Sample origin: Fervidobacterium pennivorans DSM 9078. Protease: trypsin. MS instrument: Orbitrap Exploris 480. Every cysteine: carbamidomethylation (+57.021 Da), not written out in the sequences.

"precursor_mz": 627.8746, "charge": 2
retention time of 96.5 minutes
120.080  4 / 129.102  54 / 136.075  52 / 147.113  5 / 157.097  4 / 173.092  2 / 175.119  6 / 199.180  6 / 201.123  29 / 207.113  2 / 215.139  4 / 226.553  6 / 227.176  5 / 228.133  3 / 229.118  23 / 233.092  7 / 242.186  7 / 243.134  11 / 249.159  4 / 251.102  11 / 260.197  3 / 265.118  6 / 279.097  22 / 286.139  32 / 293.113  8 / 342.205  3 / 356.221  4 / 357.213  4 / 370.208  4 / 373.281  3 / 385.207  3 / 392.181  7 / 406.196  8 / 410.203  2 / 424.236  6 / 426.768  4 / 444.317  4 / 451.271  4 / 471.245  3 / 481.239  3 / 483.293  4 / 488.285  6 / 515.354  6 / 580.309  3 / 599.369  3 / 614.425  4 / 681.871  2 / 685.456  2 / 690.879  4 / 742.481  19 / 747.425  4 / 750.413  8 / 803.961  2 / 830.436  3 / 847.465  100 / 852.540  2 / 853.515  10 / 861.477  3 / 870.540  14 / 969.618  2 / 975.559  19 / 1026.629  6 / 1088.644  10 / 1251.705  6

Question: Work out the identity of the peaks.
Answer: y1-H2O (129.102), y1 (147.113), a2 (201.123), internal-GAV (228.133), b2 (229.118), y2-H2O (242.186), y2 (260.197), b3 (286.139), a4 (357.213), y3 (373.281), b4 (385.207), y4 (444.317), y5 (515.354), y6 (614.425), y7 (685.456), y8 (742.481), y9-NH3 (853.515), y9 (870.540), y11 (1026.629)

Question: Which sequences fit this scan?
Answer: DLGVQGAVAALLK (confident, 99%)

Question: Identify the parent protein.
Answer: Formate--tetrahydrofolate ligase (fhs, H9UD42), residues 239 to 251.

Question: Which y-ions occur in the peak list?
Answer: y1, y2, y3, y4, y5, y6, y7, y8, y9 and y11.

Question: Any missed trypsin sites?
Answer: None.